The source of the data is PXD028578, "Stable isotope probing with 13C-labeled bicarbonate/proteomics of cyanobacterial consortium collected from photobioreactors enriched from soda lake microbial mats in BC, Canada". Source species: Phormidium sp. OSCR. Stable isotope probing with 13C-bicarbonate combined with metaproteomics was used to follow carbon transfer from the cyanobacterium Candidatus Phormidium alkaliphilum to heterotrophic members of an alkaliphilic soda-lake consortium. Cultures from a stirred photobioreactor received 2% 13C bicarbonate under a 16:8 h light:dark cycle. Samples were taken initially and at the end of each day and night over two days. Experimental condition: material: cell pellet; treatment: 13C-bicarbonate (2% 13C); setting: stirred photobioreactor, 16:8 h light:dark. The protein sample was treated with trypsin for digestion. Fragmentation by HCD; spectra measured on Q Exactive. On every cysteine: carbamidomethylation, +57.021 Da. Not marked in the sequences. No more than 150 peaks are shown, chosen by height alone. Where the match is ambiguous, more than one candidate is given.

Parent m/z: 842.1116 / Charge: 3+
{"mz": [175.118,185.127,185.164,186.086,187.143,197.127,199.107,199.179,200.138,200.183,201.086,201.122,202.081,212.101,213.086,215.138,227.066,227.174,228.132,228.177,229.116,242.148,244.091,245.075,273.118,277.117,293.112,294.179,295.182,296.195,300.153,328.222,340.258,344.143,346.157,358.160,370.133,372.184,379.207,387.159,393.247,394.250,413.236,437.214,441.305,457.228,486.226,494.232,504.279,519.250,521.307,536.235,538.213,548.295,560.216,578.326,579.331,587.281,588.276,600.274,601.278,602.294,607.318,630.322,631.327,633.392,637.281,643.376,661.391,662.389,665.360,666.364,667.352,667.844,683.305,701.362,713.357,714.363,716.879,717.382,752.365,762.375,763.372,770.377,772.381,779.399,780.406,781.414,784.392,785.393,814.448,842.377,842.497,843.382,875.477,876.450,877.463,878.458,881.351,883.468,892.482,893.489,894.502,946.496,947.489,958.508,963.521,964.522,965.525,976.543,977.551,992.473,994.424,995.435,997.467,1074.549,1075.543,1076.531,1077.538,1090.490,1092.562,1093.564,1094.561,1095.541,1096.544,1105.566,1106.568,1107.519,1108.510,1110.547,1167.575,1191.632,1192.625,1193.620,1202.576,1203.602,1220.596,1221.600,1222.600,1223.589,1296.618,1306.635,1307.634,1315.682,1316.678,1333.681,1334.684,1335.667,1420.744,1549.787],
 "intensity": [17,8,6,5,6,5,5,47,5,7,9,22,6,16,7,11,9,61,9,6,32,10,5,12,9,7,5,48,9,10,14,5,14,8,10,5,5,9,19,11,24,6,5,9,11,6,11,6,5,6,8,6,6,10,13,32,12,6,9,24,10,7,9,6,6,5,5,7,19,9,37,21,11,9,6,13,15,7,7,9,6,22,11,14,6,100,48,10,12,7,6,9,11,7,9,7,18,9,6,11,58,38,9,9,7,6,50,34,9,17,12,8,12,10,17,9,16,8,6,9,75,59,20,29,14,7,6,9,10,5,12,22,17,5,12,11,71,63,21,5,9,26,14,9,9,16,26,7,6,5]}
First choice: ILLTGYTDVEDLVEAINSGQVFK (0.99)
Formula: C114H182N26O38
Mass error: +0.8 ppm
Explained intensity: 64%
Backbone bonds with an ion: 17 of 22
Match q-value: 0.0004
Stretches of unproven order: G5-Y6, T7-D8, V9-E10, F22-K23
Peak assignments:
* 779.399 = y7
* 1092.562 = y10
* 1220.596 = b11
* 1221.600 = b11 iso1
* 227.174 = b2
* 1093.564 = y10 iso1
* 892.482 = y8
* 963.521 = y9
* 780.406 = y7 iso1
* 294.179 = y2
* 199.179 = a2
* 893.489 = y8 iso1
* 665.360 = y6
* 964.522 = y9 iso1
* 578.326 = y5
* 229.116 = VE internal
* 393.247 = y3
* 762.375 = y7-NH3
* 1191.632 = y11
* 201.122 = VE-CO internal
* 1222.600 = b11 iso2
* 666.364 = y6 iso1
* 1094.561 = y10 iso2
* 661.391 = b6
* 877.463 = b8
* 1075.543 = y10-NH3
* 1333.681 = b12
* 340.258 = b3
* 300.153 = VEA internal
* 701.362 = y13-H2O++
* 245.075 = ED internal
* 579.331 = y5 iso1
* 215.138 = LT internal
* 763.372 = y7-NH3 iso1
* 387.159 = NSGQ internal
* 441.305 = b4
* 781.414 = y7 iso2
* 1074.549 = y10-H2O
* 273.118 = SGQ internal
* 228.132 = IN internal
* 372.184 = INSG internal
* 662.389 = b6 iso1
* 946.496 = y9-NH3
* 227.066 = ED-H2O internal
* 965.525 = y9 iso2
* 201.086 = EA internal
* 295.182 = y2 iso1
* 1316.678 = b12-H2O iso1
* 1315.682 = b12-H2O
* 344.143 = DVE internal
* 185.127 = AI internal
* 521.307 = y4
* 643.376 = b6-H2O
* 1105.566 = b10
* 200.183 = a2 iso1
* 228.177 = b2 iso1
* 394.250 = y3 iso1
* 457.228 = VEDL internal
* 202.081 = NS internal
* 187.143 = LT-CO internal
* 1106.568 = b10 iso1
* 186.086 = GQ internal
* 200.138 = IN-CO internal
* 358.160 = EDL internal
* 633.392 = a6
* 197.127 = y3++
* 413.236 = LVEA internal
* 504.279 = y4-NH3
* 328.222 = LLT internal